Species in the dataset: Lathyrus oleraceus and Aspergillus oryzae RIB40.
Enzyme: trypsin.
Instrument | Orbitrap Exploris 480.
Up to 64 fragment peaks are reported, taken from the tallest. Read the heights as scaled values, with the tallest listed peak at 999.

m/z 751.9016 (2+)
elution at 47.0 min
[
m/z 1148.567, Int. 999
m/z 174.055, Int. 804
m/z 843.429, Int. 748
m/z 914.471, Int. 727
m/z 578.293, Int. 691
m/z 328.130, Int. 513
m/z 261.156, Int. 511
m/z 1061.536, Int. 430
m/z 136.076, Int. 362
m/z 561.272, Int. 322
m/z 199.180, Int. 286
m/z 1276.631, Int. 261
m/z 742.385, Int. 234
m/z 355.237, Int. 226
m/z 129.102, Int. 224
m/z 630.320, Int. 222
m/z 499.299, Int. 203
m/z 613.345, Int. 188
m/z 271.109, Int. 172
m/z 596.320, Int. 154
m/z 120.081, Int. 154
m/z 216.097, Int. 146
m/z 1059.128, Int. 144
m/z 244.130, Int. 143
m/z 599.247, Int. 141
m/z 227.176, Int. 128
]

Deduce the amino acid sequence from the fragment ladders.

Taking the precursor at m/z 751.9016 with its charge of 2+, we get a neutral mass of 1501.789 Da.

Here is the y series, read from the C-terminus and starting from water plus a proton (19.018):
y? 499.299: +480.281 = residues left unassigned
y? 613.345: +114.046 = N
y? 742.385: +129.040 = E
y? 843.429: +101.044 = T
y? 914.471: +71.042 = A
y? 1061.536: +147.065 = F
y? 1148.567: +87.031 = S
y? 1276.631: +128.064 = Q
Intact peptide (MH+) less the final y ion: 226.16 = perhaps L/I + L/I

With a proton (1.007) as the starting point, the b ladder from the N-terminus reads:
b2 227.176: +226.169 = perhaps L/I + L/I
b3 355.237: +128.061 = Q

That gives [226.169 Da]QSFATEN[480.281 Da]; these steps do not settle the rest.

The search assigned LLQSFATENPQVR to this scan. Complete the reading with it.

LL accounts for the 226.169 gap (calc. 226.168).
PQVR accounts for the 480.281 gap (calc. 480.281).
Calculated mass 1501.789 Da; observed 1501.789 Da.

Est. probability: 99%
Fragment ions:
499.30 → y_4
613.35 → y_5
742.39 → y_6
843.43 → y_7
914.47 → y_8
1061.54 → y_9
1148.57 → y_10
1276.63 → y_11
227.18 → b_2
355.24 → b_3
596.32 → y_5-NH3
199.18 → a_2
216.10 → int(QS)
120.08 → immonium F